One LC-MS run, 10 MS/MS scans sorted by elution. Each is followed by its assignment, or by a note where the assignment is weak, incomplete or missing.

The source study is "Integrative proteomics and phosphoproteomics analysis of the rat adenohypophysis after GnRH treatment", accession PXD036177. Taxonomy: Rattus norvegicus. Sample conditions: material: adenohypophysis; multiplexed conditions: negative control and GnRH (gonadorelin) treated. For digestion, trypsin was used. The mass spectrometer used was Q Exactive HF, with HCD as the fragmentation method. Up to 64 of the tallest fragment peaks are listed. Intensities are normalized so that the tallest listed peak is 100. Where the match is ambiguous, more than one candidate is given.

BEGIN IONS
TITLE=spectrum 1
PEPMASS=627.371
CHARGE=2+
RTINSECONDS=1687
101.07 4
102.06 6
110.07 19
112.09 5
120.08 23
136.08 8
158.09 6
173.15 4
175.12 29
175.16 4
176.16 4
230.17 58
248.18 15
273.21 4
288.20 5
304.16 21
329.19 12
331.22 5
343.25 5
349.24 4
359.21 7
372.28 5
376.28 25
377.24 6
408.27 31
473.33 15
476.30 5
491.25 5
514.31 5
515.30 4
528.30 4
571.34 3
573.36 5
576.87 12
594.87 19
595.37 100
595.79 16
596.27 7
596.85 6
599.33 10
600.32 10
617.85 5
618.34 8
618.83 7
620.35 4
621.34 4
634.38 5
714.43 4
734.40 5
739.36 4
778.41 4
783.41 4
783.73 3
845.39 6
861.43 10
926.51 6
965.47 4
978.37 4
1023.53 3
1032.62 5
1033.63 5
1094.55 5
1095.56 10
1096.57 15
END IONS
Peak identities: 120.08 (Imm-F) | 230.17 (cleaved tag) | 349.24 (a1+) | 376.28 (y1+) | 377.24 (b1+) | 473.33 (y2+) | 476.30 (b2+) | 595.37 (p-CH4SO++) | 634.38 (b4+)
Top hit: (tmt)-FVSAM(ox)PK(tmt)
Match confidence: fairly high
Matched intensity: 36% | Backbone bonds with an ion: 5 of 6 | Protein: GTPase activating protein and VPS9 domains 1 (Gapvd1, A0A8I5Y674) | Location: 1007-1013 | Protein's organism: Rattus norvegicus

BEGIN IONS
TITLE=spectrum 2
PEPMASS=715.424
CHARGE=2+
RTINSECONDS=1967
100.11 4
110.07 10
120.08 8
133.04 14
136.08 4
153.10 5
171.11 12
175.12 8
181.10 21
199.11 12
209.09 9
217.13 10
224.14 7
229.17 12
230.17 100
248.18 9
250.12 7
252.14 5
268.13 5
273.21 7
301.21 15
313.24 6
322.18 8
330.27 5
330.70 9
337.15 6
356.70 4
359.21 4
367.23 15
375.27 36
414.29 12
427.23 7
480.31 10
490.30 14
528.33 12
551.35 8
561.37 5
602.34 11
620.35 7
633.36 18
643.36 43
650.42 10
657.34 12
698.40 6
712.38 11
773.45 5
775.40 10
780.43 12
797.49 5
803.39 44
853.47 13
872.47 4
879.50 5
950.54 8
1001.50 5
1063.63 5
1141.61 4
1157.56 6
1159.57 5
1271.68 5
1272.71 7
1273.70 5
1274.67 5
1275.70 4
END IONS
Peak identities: 110.07 (Imm-H) | 120.08 (Imm-F) | 133.04 (Imm-C(cam)) | 230.17 (cleaved tag) | 367.23 (b1+) | 480.31 (b2+) | 551.35 (b3+) | 633.36 (y3+) | 650.42 (b4+) | 780.43 (y4+) | 797.49 (b5+) | 879.50 (y5+) | 950.54 (y6+) | 1063.63 (y7+)
Top hit: (tmt)-HIAVFPC(cam)K(tmt)
Match confidence: high
Matched intensity: 32% | Backbone bonds with an ion: 5 of 7

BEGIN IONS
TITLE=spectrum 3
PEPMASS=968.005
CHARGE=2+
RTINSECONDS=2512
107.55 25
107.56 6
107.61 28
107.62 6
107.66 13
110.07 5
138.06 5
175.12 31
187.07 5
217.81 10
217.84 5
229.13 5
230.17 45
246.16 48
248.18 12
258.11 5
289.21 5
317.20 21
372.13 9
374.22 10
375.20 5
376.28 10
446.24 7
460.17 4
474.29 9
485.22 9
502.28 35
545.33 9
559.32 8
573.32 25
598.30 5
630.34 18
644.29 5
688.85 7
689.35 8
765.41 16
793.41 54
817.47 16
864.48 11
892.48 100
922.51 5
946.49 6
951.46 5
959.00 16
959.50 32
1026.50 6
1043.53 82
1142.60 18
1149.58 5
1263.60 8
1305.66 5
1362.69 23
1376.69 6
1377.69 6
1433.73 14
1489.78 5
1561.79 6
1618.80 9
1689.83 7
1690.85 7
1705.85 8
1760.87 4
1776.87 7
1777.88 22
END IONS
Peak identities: 175.12 (y1+) | 229.13 (y2-NH3+) | 230.17 (cleaved tag) | 246.16 (y2+) | 289.21 (a1+) | 317.20 (b1+) | 372.13 (int. PC(cam)N) | 374.22 (b2+) | 375.20 (y3+) | 446.24 (y4+) | 474.29 (a3+) | 485.22 (int. PC(cam)NI) | 502.28 (b3+) | 545.33 (a4+) | 559.32 (y5+) | 573.32 (b4+) | 598.30 (int. PC(cam)NIL) | 630.34 (b5+) | 765.41 (a6+) | 793.41 (b6+) | 864.48 (a7+) | 892.48 (b7+) | 959.00 (p-H2O++) | 959.50 (p-NH3++) | 1026.50 (y9-NH3+) | 1043.53 (y9+) | 1142.60 (y10+) | 1263.60 (b10+) | 1305.66 (y11+) | 1362.69 (y12+) | 1376.69 (b11+) | 1377.69 (b11+ isotope) | 1433.73 (y13+) | 1489.78 (b12+) | 1561.79 (y14+) | 1618.80 (y15+) | 1760.87 (b15+)
Top hit: (tmt)-SGQAGYVPC(cam)NILAEAR
Match confidence: high
Matched intensity: 75% | Backbone bonds with an ion: 13 of 15

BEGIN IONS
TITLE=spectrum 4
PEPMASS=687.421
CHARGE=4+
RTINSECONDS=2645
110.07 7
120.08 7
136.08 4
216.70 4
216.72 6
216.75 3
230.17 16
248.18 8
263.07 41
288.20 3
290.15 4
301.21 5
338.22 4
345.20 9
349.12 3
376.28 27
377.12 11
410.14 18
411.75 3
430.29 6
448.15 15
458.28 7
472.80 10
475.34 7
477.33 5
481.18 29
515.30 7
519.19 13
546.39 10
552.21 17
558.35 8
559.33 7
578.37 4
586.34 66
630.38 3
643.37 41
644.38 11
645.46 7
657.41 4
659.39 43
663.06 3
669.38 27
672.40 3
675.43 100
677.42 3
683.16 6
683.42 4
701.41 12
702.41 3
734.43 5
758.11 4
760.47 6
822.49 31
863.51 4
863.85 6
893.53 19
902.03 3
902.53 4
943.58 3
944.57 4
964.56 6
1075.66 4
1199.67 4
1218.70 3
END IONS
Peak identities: 120.08 (Imm-F) | 230.17 (cleaved tag) | 376.28 (y1+) | 472.80 (b4++) | 475.34 (y2+) | 546.39 (y3+) | 645.46 (y4+) | 663.06 (b11+++) | 683.16 (p-NH3++++) | 701.41 (b12+++) | 734.43 (b13+++) | 758.11 (b14+++) | 760.47 (y5+) | 893.53 (y12-NH3++) | 902.03 (y12++) | 902.53 (y12++ isotope) | 944.57 (b4+) | 1199.67 (y9+)
Top hit: (tmt)-K(tmt)LEDFVK(tmt)PENVDVAVK(tmt)
Match confidence: fairly high
Matched intensity: 20% | Backbone bonds with an ion: 7 of 15 | Protein: Squalene synthase (Fdft1, Q02769) | Location: 242-257 | Protein's organism: Rattus norvegicus

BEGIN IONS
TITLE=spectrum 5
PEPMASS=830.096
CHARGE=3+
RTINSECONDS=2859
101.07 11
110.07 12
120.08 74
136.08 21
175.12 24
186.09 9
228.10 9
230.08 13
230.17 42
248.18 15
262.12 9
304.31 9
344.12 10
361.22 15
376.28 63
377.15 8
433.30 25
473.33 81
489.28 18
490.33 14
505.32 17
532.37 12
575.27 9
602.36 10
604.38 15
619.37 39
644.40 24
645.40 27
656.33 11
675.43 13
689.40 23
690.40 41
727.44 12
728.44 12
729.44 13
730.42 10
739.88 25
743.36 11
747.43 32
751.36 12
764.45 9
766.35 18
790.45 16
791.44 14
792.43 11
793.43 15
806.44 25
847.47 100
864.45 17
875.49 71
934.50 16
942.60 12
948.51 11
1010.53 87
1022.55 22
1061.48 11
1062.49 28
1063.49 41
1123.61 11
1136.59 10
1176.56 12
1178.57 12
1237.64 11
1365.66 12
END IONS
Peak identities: 101.07 (Imm-Q) | 120.08 (Imm-F) | 136.08 (Imm-Y) | 175.12 (y1+) | 186.09 (int. GQ) | 230.08 (int. ND) | 230.17 (cleaved tag) | 262.12 (int. FN) | 344.12 (int. NDN) | 361.22 (y3+) | 377.15 (int. FND) | 489.28 (y4+) | 490.33 (b2+) | 602.36 (y5+) | 619.37 (b3+) | 689.40 (y6+) | 690.40 (b4+) | 747.43 (b5+) | 790.45 (y7+) | 847.47 (y8+) | 875.49 (b6+) | 1010.53 (y9+) | 1022.55 (b7+) | 1123.61 (y10+) | 1136.59 (b8+) | 1237.64 (y11+) | 1365.66 (b10+)
Top hit: (tmt)-FIEAGQFNDNLYGTSIQSVR
Match confidence: high
Matched intensity: 52% | Backbone bonds with an ion: 17 of 19 | Protein: Disks large homolog 3 (Dlg3, Q62936) | Location: 723-742 | Protein's organism: Rattus norvegicus

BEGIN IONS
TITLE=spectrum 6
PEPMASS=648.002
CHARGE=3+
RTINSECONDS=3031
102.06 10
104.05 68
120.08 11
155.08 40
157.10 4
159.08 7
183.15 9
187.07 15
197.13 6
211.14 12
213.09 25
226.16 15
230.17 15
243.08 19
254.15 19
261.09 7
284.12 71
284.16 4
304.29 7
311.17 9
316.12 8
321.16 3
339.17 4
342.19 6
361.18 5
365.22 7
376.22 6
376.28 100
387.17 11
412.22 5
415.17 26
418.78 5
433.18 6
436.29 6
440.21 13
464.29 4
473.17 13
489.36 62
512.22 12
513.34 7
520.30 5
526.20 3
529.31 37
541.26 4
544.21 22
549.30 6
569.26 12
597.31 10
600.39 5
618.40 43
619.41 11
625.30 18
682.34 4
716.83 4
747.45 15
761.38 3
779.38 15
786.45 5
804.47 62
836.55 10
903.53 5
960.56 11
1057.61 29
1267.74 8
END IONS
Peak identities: 102.06 (a1+) | 104.05 (Imm-M) | 155.08 (int. PG) | 157.10 (int. GV) | 159.08 (int. DA-CO) | 183.15 (int. PL-CO) | 187.07 (int. DA) | 211.14 (int. PL) | 213.09 (int. PD) | 230.17 (cleaved tag) | 243.08 (b2-H2O+) | 254.15 (int. PGV) | 261.09 (b2+) | 284.12 (int. PDA) | 311.17 (int. PGVG) | 316.12 (int. GEE) | 342.19 (int. MPL) | 365.22 (y4-H2O++) | 376.28 (y1+) | 415.17 (int. MPDA) | 440.21 (int. PGVGE) | 464.29 (int. PLPGV) | 473.17 (b4+) | 489.36 (y2+) | 512.22 (int. PDAMP) | 520.30 (y8-H2O++) | 526.20 (b5-H2O+) | 529.31 (y8++) | 544.21 (b5+) | 569.26 (int. PGVGEE) | 600.39 (y3-H2O+) | 618.40 (y3+) | 625.30 (int. PDAMPL) | 747.45 (y4+) | 786.45 (y5-H2O+) | 804.47 (y5+) | 903.53 (y6+) | 960.56 (y7+) | 1057.61 (y8+) | 1267.74 (y10+)
Top hit: (ac)-SMPDAMPLPGVGEELK(tmt)
Match confidence: high
Matched intensity: 84% | Backbone bonds with an ion: 12 of 15 | Protein: Adenosylhomocysteinase-like 1 (Ahcyl1, A0A8L2UQN5) | Location: 2-17 | Protein's organism: Rattus norvegicus

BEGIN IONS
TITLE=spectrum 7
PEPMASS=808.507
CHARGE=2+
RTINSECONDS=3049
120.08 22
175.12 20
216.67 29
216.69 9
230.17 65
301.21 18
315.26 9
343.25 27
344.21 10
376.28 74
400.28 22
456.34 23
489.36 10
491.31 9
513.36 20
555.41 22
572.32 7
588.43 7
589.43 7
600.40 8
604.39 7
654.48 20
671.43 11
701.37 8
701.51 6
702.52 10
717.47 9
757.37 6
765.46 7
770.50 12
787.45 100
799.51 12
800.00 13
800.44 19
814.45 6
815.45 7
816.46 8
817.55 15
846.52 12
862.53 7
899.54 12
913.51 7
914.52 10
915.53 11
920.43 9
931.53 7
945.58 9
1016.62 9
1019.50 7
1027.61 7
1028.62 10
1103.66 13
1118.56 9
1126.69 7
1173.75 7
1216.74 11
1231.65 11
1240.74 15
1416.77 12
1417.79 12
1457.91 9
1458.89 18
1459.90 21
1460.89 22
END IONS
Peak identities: 230.17 (cleaved tag) | 301.21 (b1+) | 376.28 (y1+) | 400.28 (b2+) | 491.31 (y2+) | 513.36 (b3+) | 600.40 (b4+) | 604.39 (y3+) | 671.43 (b5+) | 717.47 (y4+) | 770.50 (b6+) | 799.51 (p-H2O++) | 800.00 (p-NH3++) | 846.52 (y5+) | 899.54 (b7+) | 945.58 (y6+) | 1016.62 (y7+) | 1103.66 (y8+) | 1216.74 (y9+) | 1240.74 (b10+)
Top hit: (tmt)-AVLSAVELLDK(tmt)
Match confidence: high
Matched intensity: 37% | Backbone bonds with an ion: 10 of 10 | Protein: Inter alpha-trypsin inhibitor, heavy chain 4 (Itih4, F7EYF5) | Location: 355-365 | Protein's organism: Rattus norvegicus
Probable second peptide in the scan: (tmt)-NVEELVIVLK(tmt), 2+, precursor 807.52. Ions: 489.36 (y2+) | 572.32 (b3+) | 588.43 (y3+) | 701.37 (b4+) | 814.45 (b5+)

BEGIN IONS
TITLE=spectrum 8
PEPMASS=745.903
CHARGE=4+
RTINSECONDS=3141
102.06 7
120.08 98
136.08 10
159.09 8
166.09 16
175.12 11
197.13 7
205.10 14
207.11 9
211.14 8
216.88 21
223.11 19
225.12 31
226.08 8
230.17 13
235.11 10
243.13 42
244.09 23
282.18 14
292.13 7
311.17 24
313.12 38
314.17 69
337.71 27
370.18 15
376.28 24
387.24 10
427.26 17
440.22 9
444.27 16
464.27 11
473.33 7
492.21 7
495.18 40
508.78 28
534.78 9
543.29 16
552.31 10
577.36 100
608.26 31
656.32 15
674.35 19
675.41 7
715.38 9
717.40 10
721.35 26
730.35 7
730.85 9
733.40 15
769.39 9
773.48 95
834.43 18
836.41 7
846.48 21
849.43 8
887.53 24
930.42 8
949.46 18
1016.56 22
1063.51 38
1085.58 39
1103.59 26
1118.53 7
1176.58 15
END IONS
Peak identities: 102.06 (Imm-E) | 175.12 (y1+) | 230.17 (cleaved tag) | 440.22 (y5-NH3+) | 715.38 (b5-H2O+) | 721.35 (y17-H2O++) | 730.35 (y17++) | 730.85 (y17++ isotope) | 733.40 (b5+) | 846.48 (b6+) | 930.42 (y10+) | 1118.53 (y12+)
Top hit: (tmt)-SSLESIPLALLPAAAAGASTGEDTAGAGPR
Match confidence: low

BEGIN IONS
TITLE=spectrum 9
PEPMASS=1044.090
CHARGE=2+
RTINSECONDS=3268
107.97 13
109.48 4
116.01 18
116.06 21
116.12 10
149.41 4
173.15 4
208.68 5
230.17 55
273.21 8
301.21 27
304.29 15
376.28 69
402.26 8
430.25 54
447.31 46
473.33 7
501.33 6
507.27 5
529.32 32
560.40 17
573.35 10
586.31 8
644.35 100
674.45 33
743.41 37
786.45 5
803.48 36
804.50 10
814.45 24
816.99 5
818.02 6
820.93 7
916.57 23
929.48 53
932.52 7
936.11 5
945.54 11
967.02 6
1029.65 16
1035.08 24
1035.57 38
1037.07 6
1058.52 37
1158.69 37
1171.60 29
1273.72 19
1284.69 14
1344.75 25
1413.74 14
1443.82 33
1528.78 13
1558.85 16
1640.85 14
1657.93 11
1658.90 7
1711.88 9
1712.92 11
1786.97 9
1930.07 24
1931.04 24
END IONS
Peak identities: 230.17 (cleaved tag) | 273.21 (a1+) | 301.21 (b1+) | 376.28 (y1+) | 402.26 (a2+) | 430.25 (b2+) | 447.31 (y2+) | 501.33 (a3+) | 529.32 (b3+) | 560.40 (y3+) | 644.35 (b4+) | 674.45 (y4+) | 743.41 (b5+) | 786.45 (y5-NH3+) | 803.48 (y5+) | 814.45 (b6+) | 916.57 (y6+) | 929.48 (b7+) | 1029.65 (y7+) | 1035.08 (p-H2O++) | 1035.57 (p-NH3++) | 1058.52 (b8+) | 1158.69 (y8+) | 1171.60 (b9+) | 1273.72 (y9+) | 1284.69 (b10+) | 1344.75 (y10+) | 1413.74 (b11+) | 1443.82 (y11+) | 1558.85 (y12+) | 1640.85 (b13+) | 1657.93 (y13+) | 1711.88 (b14+) | 1786.97 (y14+)
Top hit: (tmt)-AEVDVADELLENLAK(tmt)
Match confidence: high
Matched intensity: 79% | Backbone bonds with an ion: 14 of 14 | Protein: Sad1 and UNC84 domain containing 1 (Get4, A0A8I6A965) | Location: 99-113 | Protein's organism: Rattus norvegicus

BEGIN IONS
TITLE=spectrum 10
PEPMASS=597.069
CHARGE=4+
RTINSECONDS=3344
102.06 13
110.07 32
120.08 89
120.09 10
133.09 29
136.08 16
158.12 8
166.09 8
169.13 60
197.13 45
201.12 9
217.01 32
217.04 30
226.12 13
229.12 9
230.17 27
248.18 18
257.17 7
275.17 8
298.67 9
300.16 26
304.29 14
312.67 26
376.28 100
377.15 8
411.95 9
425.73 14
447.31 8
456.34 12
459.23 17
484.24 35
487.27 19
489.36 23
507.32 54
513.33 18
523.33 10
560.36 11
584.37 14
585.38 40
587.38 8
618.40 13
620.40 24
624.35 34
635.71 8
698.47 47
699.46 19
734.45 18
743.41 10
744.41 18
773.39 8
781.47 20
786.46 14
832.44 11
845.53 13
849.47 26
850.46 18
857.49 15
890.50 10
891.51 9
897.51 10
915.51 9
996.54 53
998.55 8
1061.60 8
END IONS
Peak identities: 102.06 (Imm-E) | 120.08 (Imm-F) | 230.17 (cleaved tag) | 376.28 (y1+) | 425.73 (y5++) | 456.34 (b2+) | 560.36 (y3-CH4SO+) | 585.38 (b3+) | 624.35 (y3+) | 698.47 (b4+) | 786.46 (y5-CH4SO+) | 832.44 (y5-H2O+) | 845.53 (b5+) | 850.46 (y5+) | 1061.60 (b7+)
Top hit: (tmt)-LLELFTDLSC(cam)NPETM(ox)K(tmt)
Match confidence: high
Matched intensity: 33% | Backbone bonds with an ion: 8 of 15 | Protein: BRO1 domain-containing protein BROX (Brox, Q4V8K5) | Location: 43-58 | Protein's organism: Rattus norvegicus